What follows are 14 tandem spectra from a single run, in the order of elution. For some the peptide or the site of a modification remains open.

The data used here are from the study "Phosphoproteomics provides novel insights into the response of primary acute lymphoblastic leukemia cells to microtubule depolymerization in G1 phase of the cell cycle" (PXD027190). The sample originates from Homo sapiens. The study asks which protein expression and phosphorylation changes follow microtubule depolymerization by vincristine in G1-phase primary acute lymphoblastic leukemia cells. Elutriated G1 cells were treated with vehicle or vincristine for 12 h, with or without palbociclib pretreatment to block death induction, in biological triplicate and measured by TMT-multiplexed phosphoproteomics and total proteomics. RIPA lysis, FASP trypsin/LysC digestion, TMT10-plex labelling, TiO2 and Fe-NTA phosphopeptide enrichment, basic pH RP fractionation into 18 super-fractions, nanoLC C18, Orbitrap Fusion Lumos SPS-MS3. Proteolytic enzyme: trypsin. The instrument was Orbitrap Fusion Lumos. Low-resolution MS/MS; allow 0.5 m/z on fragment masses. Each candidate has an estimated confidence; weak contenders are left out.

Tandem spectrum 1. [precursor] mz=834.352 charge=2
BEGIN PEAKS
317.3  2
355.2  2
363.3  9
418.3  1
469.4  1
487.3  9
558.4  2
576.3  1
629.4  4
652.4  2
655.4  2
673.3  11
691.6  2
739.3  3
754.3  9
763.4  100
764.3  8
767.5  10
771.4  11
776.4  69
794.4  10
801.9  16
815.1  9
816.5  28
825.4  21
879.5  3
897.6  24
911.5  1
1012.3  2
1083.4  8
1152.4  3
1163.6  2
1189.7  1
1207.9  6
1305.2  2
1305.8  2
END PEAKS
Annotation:
- 317.3: b1
- 363.3: y3
- 418.3: b2
- 487.3: b3-H3PO4
- 558.4: b4-H3PO4
- 652.4: y6
- 673.3: b5-H3PO4
- 739.3: y7
- 754.3: b5-NH3
- 771.4: b5
- 825.4: precursor-H2O 2+
- 879.5: y9-H2O
- 897.6: y9
- 1012.3: y10
- 1083.4: y11
- 1152.4: y12-H3PO4
- 1207.9: b11-H3PO4
Leading candidate: [TMT6plex]-STS[Phospho]ADSASSSDTSR (95%)
Matched intensity: 32%; Measured neutral mass: 1666.689 Da

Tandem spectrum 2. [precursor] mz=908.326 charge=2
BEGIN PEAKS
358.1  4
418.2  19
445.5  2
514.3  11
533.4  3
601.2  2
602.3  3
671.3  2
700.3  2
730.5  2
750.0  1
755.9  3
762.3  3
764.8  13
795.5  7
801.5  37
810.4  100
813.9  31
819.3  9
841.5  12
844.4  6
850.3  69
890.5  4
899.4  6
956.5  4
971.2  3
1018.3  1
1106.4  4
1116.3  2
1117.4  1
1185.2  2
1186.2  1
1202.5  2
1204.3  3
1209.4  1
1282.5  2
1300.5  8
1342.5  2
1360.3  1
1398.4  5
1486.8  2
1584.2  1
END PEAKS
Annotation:
- 358.1: b1
- 418.2: y4
- 514.3: b3-H3PO4
- 533.4: y5
- 601.2: b4-H3PO4
- 602.3: y6-H3PO4
- 762.3: y7-H3PO4
- 810.4: b5-H2O
- 890.5: y8-H3PO4
- 899.4: precursor-H2O 2+
- 956.5: b6
- 971.2: y8-NH3
- 1018.3: b7-H3PO4
- 1106.4: y10-H3PO4
- 1204.3: y10
- 1300.5: b9-H3PO4
- 1360.3: y12-H3PO4
- 1398.4: b9
- 1486.8: b11-H3PO4
Leading candidate: [TMT6plex]-QSS[Phospho]SEQC[Carbamidomethyl]S[Phospho]DGEGR (80%) / [TMT6plex]-QSSS[Phospho]EQC[Carbamidomethyl]S[Phospho]DGEGR (10%) / [TMT6plex]-QS[Phospho]SSEQC[Carbamidomethyl]S[Phospho]DGEGR (10%)
The site of the modification is ambiguous.
Measured neutral mass: 1814.637 Da

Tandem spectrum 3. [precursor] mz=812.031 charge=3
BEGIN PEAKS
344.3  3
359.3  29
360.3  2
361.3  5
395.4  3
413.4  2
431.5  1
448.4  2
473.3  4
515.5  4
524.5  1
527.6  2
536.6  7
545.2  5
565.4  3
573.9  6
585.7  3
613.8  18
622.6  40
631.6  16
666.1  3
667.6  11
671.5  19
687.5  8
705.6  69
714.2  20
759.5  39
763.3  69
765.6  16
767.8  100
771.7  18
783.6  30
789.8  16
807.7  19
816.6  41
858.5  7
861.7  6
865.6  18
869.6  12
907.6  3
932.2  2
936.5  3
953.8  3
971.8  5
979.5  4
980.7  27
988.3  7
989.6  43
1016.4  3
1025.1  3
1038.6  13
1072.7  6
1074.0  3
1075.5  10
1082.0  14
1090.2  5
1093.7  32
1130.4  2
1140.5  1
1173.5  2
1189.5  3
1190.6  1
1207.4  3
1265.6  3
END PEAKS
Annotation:
- 344.3: b1
- 359.3: y3
- 360.3: y3 isotope
- 413.4: b2-H2O
- 536.6: b8-H3PO4 2+
- 613.8: b9 2+
- 622.6: b10-H3PO4 2+
- 666.1: b11-H3PO4 2+
- 671.5: b10 2+
- 687.5: y7-H2O
- 705.6: y7
- 771.7: b5-H3PO4
- 783.6: y16 2+
- 807.7: b13 2+
- 816.6: b14-H3PO4 2+
- 858.5: b6-H3PO4
- 865.6: b14 2+
- 869.6: b5
- 907.6: y9
- 932.2: b17-H3PO4 2+
- 953.8: y19-H3PO4 2+
- 989.6: b18-H3PO4 2+
- 1025.1: b19-H3PO4 2+
- 1038.6: b18 2+
- 1074.0: b19 2+
- 1082.0: b20-H3PO4 2+
- 1093.7: y11
- 1265.6: y13
Leading candidate: [TMT6plex]-NSS[Phospho]RDSGRGDSVSDSGSDALR (40%) / [TMT6plex]-NS[Phospho]SRDSGRGDSVSDSGSDALR (35%) / [TMT6plex]-NSSRDS[Phospho]GRGDSVSDSGSDALR (15%) / [TMT6plex]-NSSRDSGRGDS[Phospho]VSDSGSDALR (5%)
The site of the modification is ambiguous.
Measured neutral mass: 2433.071 Da

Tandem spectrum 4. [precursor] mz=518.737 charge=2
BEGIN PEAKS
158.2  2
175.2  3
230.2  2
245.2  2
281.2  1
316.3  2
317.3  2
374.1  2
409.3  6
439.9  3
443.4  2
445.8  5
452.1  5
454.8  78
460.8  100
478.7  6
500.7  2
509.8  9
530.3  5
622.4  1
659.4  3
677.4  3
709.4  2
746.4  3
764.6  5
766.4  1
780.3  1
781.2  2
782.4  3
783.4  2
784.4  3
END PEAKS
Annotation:
- 175.2: y1
- 374.1: b2
- 409.3: y3
- 443.4: b3-H2O
- 509.8: precursor-H2O 2+
- 530.3: b4-H3PO4
- 622.4: y6-H3PO4
- 677.4: b5-H3PO4
- 764.6: b6-H3PO4
Leading candidate: [TMT6plex]-SGSS[Phospho]FSR (55%) / [TMT6plex]-SGS[Phospho]SFSR (35%)
The site of the modification is ambiguous.
Measured neutral mass: 1035.459 Da

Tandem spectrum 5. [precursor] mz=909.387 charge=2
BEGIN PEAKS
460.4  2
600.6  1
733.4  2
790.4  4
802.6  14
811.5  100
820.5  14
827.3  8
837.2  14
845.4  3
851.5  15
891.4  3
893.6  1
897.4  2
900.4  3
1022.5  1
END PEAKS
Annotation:
- 827.3: y6
- 893.6: b7-H3PO4
- 900.4: precursor-H2O 2+
- 1022.5: b8-H3PO4
Leading candidate: [TMT6plex]-TES[Phospho]GYGSES[Phospho]SLRR (25%) / [TMT6plex]-TES[Phospho]GYGSESS[Phospho]LRR (25%) / [TMT6plex]-TESGYGS[Phospho]ESS[Phospho]LRR (10%) / [TMT6plex]-TESGYGS[Phospho]ES[Phospho]SLRR (10%) / other (30%)
The site of the modification is ambiguous.
Measured neutral mass: 1816.759 Da

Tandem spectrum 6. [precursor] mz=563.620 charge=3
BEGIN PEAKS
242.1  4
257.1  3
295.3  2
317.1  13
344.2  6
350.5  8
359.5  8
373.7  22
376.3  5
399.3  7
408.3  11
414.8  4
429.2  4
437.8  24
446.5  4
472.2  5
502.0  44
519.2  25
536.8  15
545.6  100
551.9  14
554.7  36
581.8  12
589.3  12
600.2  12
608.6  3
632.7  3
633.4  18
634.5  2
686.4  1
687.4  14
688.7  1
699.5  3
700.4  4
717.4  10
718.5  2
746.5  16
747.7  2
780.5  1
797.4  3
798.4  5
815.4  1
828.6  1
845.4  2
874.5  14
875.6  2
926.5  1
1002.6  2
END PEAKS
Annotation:
- 373.7: b5 2+
- 376.3: y1
- 399.3: y5-H2O 2+
- 408.3: y5 2+
- 437.8: b6 2+
- 472.2: y6 2+
- 502.0: b7 2+
- 545.6: b8 2+
- 589.3: y4-H3PO4
- 600.2: y3
- 608.6: b10-H3PO4 2+
- 633.4: b4
- 634.5: b4 isotope
- 687.4: y4
- 717.4: y5-H3PO4
- 718.5: y5-H3PO4 isotope
- 746.5: b5
- 797.4: y5-H2O
- 798.4: y5-NH3
- 815.4: y5
- 845.4: y6-H3PO4
- 874.5: b6
- 875.6: b6 isotope
- 1002.6: b7
Leading candidate: [TMT6plex]-AANM[Oxidation]LQQSGS[Phospho]K[TMT6plex] (98%)
Matched intensity: 66%; Measured neutral mass: 1687.838 Da

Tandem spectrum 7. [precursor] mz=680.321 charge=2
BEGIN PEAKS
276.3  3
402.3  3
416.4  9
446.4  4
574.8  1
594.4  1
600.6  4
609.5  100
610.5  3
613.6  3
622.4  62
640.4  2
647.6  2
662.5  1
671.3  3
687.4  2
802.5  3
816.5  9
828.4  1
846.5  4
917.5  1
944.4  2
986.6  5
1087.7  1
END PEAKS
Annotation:
- 276.3: y2
- 416.4: b2
- 446.4: y4-H3PO4
- 671.3: precursor-H2O 2+
- 687.4: b5
- 816.5: b6
- 846.5: y8-H3PO4
- 917.5: b7
- 986.6: b8-H3PO4
- 1087.7: b9-H3PO4
Leading candidate: [TMT6plex]-ADTGLETS[Phospho]TR (85%) / other (15%)
Matched intensity: 18%; Measured neutral mass: 1358.627 Da

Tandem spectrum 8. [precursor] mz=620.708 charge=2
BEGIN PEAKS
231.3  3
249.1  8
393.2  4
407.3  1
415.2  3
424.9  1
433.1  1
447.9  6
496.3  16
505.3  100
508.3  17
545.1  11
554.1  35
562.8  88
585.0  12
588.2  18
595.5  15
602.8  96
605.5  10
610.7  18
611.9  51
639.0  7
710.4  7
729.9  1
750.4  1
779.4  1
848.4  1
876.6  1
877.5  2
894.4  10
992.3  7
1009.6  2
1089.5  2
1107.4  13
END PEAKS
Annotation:
- 249.1: y2
- 393.2: b1
- 433.1: y4-H3PO4
- 505.3: b7-H3PO4 2+
- 508.3: b2
- 595.5: b3
- 611.9: precursor-H2O 2+
- 710.4: b4
- 750.4: y7-H3PO4
- 779.4: b5-H3PO4
- 894.4: b6-H3PO4
- 992.3: b6
- 1009.6: b7-H3PO4
- 1089.5: b7-H2O
- 1107.4: b7
Leading candidate: [TMT6plex]-YDSDS[Phospho]DDD (98%)
Matched intensity: 42%; Measured neutral mass: 1239.401 Da

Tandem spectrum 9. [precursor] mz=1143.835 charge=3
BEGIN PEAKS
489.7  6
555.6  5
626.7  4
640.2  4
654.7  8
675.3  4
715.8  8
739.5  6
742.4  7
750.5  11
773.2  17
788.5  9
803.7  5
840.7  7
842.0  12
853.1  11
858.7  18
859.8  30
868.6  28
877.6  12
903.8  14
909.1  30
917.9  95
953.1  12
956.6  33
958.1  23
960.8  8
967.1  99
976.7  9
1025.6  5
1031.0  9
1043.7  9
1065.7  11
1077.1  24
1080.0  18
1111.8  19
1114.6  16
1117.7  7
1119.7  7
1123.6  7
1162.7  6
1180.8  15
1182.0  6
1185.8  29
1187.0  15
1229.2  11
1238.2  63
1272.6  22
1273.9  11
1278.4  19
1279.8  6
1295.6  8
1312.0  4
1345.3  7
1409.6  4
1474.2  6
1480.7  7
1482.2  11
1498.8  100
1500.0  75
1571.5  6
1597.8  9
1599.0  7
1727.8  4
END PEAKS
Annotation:
- 675.3: b11-H3PO4 2+
- 742.4: b4
- 803.7: b13-H3PO4 2+
- 858.7: b6-H3PO4
- 859.8: y8
- 956.6: b6
- 960.8: y9
- 1043.7: b8-H3PO4
- 1162.7: b19-H2O 2+
- 1180.8: b9-H3PO4
- 1182.0: b9-H3PO4 isotope
- 1185.8: y11
- 1272.6: y12
- 1409.6: y26 2+
- 1498.8: y14
- 1571.5: b27 2+
- 1597.8: y15
Leading candidate: [TMT6plex]-SS[Phospho]EEVDGQHPAQEEVPESPQTSGPEAENR (60%) / [TMT6plex]-S[Phospho]SEEVDGQHPAQEEVPESPQTSGPEAENR (40%)
The site of the modification is ambiguous.
Measured neutral mass: 3428.483 Da

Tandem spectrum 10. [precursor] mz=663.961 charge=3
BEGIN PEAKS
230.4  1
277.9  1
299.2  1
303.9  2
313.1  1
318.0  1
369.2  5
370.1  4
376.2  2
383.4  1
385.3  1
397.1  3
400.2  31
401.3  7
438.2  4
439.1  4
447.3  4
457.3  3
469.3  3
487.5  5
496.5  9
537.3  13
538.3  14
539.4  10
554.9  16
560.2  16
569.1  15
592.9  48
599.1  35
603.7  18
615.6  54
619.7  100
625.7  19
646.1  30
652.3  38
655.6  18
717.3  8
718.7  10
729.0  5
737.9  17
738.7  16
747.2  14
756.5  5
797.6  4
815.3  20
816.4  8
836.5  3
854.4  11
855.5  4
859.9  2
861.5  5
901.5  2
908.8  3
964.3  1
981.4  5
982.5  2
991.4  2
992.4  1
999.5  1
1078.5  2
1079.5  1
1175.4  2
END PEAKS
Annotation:
- 369.2: a1
- 397.1: b1
- 400.2: y3
- 401.3: y3 isotope
- 447.3: y8-H3PO4 2+
- 457.3: b3-H3PO4
- 469.3: y4-H3PO4
- 496.5: y8 2+
- 537.3: b3-H2O
- 569.1: b8 2+
- 619.7: b10-H3PO4 2+
- 652.3: b4
- 717.3: b5-H3PO4
- 718.7: y12 2+
- 747.2: b12-H3PO4 2+
- 756.5: y7-H3PO4
- 797.6: y14 2+
- 815.3: b5
- 816.4: b5 isotope
- 854.4: y7
- 855.5: y7 isotope
- 901.5: b7-H3PO4
- 908.8: b14 2+
- 981.4: b7-H2O
- 982.5: b7-H2O isotope
- 991.4: y8
- 992.4: y8 isotope
- 999.5: b7
- 1078.5: y9
- 1079.5: y9 isotope
Leading candidate: [TMT6plex]-S[Phospho]ASPYPSHSLSS[Phospho]PQR (40%) / [TMT6plex]-S[Phospho]ASPYPSHSLS[Phospho]SPQR (20%) / [TMT6plex]-SAS[Phospho]PYPSHSLSS[Phospho]PQR (15%) / [TMT6plex]-SAS[Phospho]PYPSHSLS[Phospho]SPQR (10%) / other (15%)
The site of the modification is ambiguous.
Measured neutral mass: 1988.861 Da

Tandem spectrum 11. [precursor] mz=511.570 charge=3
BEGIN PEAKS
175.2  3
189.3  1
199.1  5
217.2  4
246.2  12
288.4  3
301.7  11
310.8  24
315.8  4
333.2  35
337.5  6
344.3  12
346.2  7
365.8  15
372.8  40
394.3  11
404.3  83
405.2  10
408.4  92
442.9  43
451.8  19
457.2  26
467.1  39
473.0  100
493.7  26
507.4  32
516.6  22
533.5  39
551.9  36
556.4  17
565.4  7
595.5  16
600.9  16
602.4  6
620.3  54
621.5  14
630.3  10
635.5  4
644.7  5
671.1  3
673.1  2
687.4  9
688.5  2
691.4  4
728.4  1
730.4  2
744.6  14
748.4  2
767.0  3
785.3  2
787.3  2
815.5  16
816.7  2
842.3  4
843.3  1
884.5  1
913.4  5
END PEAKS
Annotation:
- 175.2: y1
- 246.2: y2
- 301.7: y6-H2O 2+
- 310.8: y6 2+
- 333.2: y3
- 344.3: b5-H3PO4 2+
- 346.2: y7 2+
- 365.8: y8-H2O 2+
- 372.8: b6-H3PO4 2+
- 394.3: y9-H2O 2+
- 404.3: y4
- 405.2: y4 isotope
- 408.4: b7-H3PO4 2+
- 451.8: b8-H3PO4 2+
- 457.2: b7 2+
- 516.6: b9-H3PO4 2+
- 551.9: b10-H3PO4 2+
- 556.4: b9-H2O 2+
- 565.4: b9 2+
- 595.5: b11-H3PO4 2+
- 600.9: b10 2+
- 602.4: y6-H2O
- 620.3: y6
- 621.5: y6 isotope
- 630.3: b4-H3PO4
- 635.5: b11-H2O 2+
- 687.4: b5-H3PO4
- 688.5: b5-H3PO4 isotope
- 691.4: y7
- 728.4: b4
- 748.4: y8
- 785.3: b5
- 815.5: b7-H3PO4
- 842.3: b6
- 843.3: b6 isotope
- 913.4: b7
Leading candidate: [TMT6plex]-S[Phospho]PSFGGASEASAR (85%) / [TMT6plex]-SPS[Phospho]FGGASEASAR (10%)
The site of the modification is ambiguous.
Matched intensity: 66%; Measured neutral mass: 1531.688 Da

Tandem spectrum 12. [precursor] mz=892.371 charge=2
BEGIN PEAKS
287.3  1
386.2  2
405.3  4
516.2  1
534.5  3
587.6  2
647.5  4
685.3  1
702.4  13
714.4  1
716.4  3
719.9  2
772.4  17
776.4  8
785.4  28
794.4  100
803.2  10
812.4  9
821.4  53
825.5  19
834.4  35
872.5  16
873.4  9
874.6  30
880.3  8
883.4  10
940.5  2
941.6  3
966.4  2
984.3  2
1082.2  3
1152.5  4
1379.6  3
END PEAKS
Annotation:
- 405.3: y3
- 516.2: y4-H2O
- 534.5: y4
- 587.6: b4
- 647.5: y5
- 685.3: b5-NH3
- 702.4: b5
- 716.4: y6-H3PO4
- 785.4: b6-H2O
- 803.2: b6
- 872.5: b7-H3PO4
- 873.4: b7-H3PO4 isotope
- 984.3: y8-H3PO4
- 1082.2: y8
- 1152.5: b9-H3PO4
- 1379.6: b10
Leading candidate: [TMT6plex]-GVSNDTS[Phospho]S[Phospho]LETER (75%) / [TMT6plex]-GVSNDT[Phospho]SS[Phospho]LETER (20%)
The site of the modification is ambiguous.
Measured neutral mass: 1782.727 Da

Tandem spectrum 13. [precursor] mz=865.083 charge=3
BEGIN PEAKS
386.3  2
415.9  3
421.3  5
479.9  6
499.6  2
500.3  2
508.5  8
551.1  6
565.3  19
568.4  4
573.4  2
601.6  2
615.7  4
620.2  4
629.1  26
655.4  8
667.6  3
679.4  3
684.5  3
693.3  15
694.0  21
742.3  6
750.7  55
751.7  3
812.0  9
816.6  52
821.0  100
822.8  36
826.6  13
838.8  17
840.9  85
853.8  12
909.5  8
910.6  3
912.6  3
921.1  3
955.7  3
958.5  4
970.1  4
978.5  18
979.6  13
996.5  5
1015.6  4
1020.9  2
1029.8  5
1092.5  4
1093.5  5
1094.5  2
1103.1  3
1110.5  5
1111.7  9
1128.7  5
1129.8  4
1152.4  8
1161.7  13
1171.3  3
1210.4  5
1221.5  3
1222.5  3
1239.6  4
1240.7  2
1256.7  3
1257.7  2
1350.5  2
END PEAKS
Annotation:
- 386.3: b1
- 421.3: y3
- 479.9: b6 2+
- 508.5: b7 2+
- 565.3: b8 2+
- 568.4: y4
- 629.1: b9 2+
- 655.4: y5
- 693.3: b10 2+
- 750.7: b11 2+
- 909.5: y8-H3PO4
- 910.6: y8-H3PO4 isotope
- 921.1: b15-H3PO4 2+
- 958.5: b6
- 970.1: b15 2+
- 996.5: y9-H3PO4
- 1015.6: b7
- 1111.7: b18-H3PO4 2+ or b8-NH3
- 1128.7: b8
- 1129.8: b8 isotope
- 1256.7: b9
- 1257.7: b9 isotope
Leading candidate: [TMT6plex]-RTQSQQGLQENSS[Phospho]GQSFFVR (75%) / [TMT6plex]-RTQSQQGLQENS[Phospho]SGQSFFVR (20%)
The site of the modification is ambiguous.
Measured neutral mass: 2592.227 Da

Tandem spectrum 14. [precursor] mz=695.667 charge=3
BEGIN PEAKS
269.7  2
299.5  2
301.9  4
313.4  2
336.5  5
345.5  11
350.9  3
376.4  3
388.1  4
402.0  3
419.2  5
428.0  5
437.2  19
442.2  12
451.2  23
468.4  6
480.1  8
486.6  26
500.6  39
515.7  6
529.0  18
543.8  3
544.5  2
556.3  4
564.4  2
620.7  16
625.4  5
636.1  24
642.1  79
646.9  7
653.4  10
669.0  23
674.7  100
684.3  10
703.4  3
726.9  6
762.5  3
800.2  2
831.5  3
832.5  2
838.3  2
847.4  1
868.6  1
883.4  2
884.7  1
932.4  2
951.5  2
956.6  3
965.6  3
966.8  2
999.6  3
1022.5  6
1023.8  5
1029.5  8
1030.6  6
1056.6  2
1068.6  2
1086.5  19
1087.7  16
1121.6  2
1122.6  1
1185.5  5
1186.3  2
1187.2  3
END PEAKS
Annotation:
- 301.9: b3-H3PO4 2+
- 345.5: b4-H3PO4 2+
- 402.0: b5-H3PO4 2+
- 480.1: b7-H3PO4 2+
- 500.6: b6 2+
- 529.0: b7 2+
- 543.8: y9 2+
- 684.3: y12-H2O 2+
- 703.4: y5
- 831.5: y6
- 832.5: y6 isotope
- 932.4: y7
- 999.6: b6
- 1029.5: y8
- 1030.6: y8 isotope
- 1056.6: b7
- 1086.5: y9
- 1087.7: y9 isotope
- 1185.5: y10
- 1186.3: y10 isotope
Leading candidate: [TMT6plex]-RM[Oxidation]S[Phospho]SLVGPTQSFFM[Oxidation]R (70%) / [TMT6plex]-RM[Oxidation]SS[Phospho]LVGPTQSFFM[Oxidation]R (30%)
The site of the modification is ambiguous.
Measured neutral mass: 2083.979 Da